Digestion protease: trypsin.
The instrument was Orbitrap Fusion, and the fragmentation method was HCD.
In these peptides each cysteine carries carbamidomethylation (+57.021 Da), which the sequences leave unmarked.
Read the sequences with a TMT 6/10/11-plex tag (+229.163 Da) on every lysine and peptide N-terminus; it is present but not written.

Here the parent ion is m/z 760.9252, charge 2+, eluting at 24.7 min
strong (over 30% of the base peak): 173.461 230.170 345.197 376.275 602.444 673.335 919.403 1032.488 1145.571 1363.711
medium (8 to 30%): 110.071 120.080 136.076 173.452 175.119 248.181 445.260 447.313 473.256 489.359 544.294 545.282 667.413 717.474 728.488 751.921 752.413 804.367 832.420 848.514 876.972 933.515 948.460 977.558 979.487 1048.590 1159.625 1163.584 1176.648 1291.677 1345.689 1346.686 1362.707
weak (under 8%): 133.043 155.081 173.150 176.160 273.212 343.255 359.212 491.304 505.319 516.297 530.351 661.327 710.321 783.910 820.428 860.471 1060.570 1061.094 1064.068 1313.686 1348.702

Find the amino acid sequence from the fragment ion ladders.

Charge 2+ and m/z 760.9252 put the neutral mass of the precursor at 1519.836 Da.

Here is the y series, read from the C-terminus and starting from water plus a proton (19.018):
y1 376.275: +357.257 = K(+229.16)
y2 489.359: +113.084 = L/I
y3 602.444: +113.085 = L/I
y4 717.474: +115.030 = D
y5 848.514: +131.040 = M
y6 977.558: +129.044 = E
y7 1048.590: +71.032 = A
y8 1176.648: +128.058 = Q
Whole peptide (MH+) minus the last y ion: 344.20 = D with the terminal +229.16

b series from the N-terminal end, starting value H+ (1.007):
b1 345.197: +344.190 = D with the terminal +229.16
b2 473.256: +128.059 = Q
b3 544.294: +71.038 = A
b4 673.335: +129.041 = E
b6 919.403: +246.068 = a gap that may be D + M (this step gives no order)
b7 1032.488: +113.085 = L/I
b8 1145.571: +113.083 = L/I
From: last b ion; to: whole peptide (MH+ - H2O); difference: 357.26 = K(+229.16)

The spectrum is assigned to DQAEMDLIK, calculated mass 1519.832 Da. The masses do not tell L from I, so that choice is not read from the ladders.

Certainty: confident
Fragment matches: {"y1": 376.275, "y2": 489.359, "y3": 602.444, "y4": 717.474, "y5": 848.514, "y6": 977.558, "y7": 1048.590, "y8": 1176.648, "b1": 345.197, "b2": 473.256, "b3": 544.294, "b4": 673.335, "b6": 919.403, "b7": 1032.488, "b8": 1145.571, "y8-NH3": 1159.625, "a2": 445.260, "a3": 516.297, "precursor-H2O++": 751.921, "precursor-NH3++": 752.413, "tag ion": 230.170}